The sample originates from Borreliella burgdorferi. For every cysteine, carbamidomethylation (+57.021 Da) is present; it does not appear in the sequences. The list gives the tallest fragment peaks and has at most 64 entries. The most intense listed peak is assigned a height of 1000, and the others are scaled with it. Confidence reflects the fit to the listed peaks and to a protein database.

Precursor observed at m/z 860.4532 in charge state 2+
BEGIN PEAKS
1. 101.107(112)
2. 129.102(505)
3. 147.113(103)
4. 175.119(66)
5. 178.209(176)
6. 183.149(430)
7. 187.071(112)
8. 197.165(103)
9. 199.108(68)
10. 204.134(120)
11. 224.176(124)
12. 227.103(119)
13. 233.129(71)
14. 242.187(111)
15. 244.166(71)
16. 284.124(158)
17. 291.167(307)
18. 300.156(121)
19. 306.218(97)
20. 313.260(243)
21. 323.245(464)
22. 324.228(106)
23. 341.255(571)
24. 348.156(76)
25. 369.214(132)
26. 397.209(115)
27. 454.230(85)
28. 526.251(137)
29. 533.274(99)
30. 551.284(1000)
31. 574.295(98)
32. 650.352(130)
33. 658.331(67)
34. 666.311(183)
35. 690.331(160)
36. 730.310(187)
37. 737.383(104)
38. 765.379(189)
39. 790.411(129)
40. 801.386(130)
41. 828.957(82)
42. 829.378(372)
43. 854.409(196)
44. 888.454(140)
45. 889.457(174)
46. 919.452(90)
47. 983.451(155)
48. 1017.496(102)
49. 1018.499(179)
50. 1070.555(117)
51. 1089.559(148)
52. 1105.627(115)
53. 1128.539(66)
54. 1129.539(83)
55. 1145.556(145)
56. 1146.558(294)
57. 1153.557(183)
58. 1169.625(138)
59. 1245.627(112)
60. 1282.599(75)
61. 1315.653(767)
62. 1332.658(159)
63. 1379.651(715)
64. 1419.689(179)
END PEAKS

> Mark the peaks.
147.11	y1 +K
204.13	y2 +G
291.17	y3 +S
454.23	y4 +Y
551.28	y5 +P
650.35	y6 +V
854.41	y8 +GM[+15.9949]
983.45	y9 +E
1153.56	y11 +GI
1282.60	y12 +E
1379.65	y13 +P
690.33	y13(2+)
242.19	b2 +KL
341.26	b3 +V
1070.56	b10
1169.63	b11 +V
129.10	y1-H2O
533.27	y5-H2O
790.41	y8-CH4SO
919.45	y9-CH4SO
1089.56	y11-CH4SO
1315.65	y13-CH4SO
658.33	y13-CH4SO(2+)
224.18	b2-H2O
323.25	b3-H2O
324.23	b3-NH3
1105.63	b11-CH4SO
101.11	a1
313.26	a3
187.07	internal EG
199.11	internal PE-CO
227.10	internal PE
284.12	internal PEG
300.16	internal EGI
348.16	internal PYS
397.21	internal PEGI
526.25	internal PEGIE

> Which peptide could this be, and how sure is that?
* KLVPEGIEGM[+15.9949]VPYSGK - firm, 99%

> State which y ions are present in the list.
y1, y2, y3, y4, y5, y6, y8, y9, y11, y12 and y13.